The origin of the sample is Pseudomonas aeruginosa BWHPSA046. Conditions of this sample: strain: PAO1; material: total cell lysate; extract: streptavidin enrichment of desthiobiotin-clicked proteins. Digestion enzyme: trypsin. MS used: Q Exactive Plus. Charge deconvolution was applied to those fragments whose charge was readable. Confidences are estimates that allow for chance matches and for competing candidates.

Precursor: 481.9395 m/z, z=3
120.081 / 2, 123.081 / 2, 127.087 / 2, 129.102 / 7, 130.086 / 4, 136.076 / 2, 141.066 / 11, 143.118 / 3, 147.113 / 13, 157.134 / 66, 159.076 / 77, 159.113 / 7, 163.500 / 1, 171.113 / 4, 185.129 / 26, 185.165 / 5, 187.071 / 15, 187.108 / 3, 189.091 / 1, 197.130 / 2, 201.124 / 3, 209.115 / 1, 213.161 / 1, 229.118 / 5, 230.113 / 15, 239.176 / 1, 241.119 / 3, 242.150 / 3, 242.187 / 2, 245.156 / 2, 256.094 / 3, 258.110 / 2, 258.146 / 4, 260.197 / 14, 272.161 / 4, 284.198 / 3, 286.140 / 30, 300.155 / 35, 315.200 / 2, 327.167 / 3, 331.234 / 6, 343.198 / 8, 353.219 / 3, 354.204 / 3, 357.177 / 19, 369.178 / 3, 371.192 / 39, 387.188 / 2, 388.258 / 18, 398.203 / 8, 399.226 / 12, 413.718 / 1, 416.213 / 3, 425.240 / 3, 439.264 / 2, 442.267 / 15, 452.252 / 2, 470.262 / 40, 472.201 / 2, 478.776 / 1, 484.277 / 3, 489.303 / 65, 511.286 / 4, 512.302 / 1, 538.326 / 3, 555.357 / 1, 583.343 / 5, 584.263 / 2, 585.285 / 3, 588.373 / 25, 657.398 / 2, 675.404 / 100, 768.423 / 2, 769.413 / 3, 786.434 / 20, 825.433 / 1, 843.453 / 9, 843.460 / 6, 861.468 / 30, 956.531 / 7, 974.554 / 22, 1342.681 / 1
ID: ALDAVIE[Carbamidomethyl]SVTGALK
ID confidence: probable
Other candidates: nothing close
PTMs: carbamidomethylation on E7; Chemical formula: C63H110N16O22; Theoretical neutral mass: 1442.7981 Da; Matched intensity: 85%; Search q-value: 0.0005; Protein's organism: Pseudomonas aeruginosa; Neutral mass: 1442.797 Da; Residues the ladder does not order: A1-L2
Ion assignments: 147.113 y1, 260.197 y2, 331.234 y3, 388.258 y4, 489.303 y5, 245.156 y5(2+), 588.373 y6, 675.404 y7, 861.468 y8, 974.554 y9, 185.129 b2, 300.155 b3, 371.192 b4, 470.262 b5, 583.343 b6, 769.413 b7, 129.102 y1-H2O, 130.086 y1-NH3, 242.187 y2-H2O, 657.398 y7-H2O, 843.460 y8-H2O, 478.776 y9-H2O(2+), 452.252 b5-H2O, 157.134 a2, 272.161 a3, 343.198 a4, 442.267 a5, 141.066 internal TG-H2O, 143.118 internal AV-CO, 159.076 internal TG, 159.113 internal SV-CO, 171.113 internal AV, 185.165 internal VI-CO, 187.071 internal DA, 187.108 internal SV, 201.124 internal VT, 213.161 internal VI, 229.118 internal LD, 230.113 internal TGA, 242.150 internal GAL, 258.146 internal VTG, 284.198 internal AVI, 286.140 internal DAV, 369.178 internal IE[Carbamidomethyl]S-H2O, 387.188 internal IE[Carbamidomethyl]S, 399.226 internal VIE[Carbamidomethyl]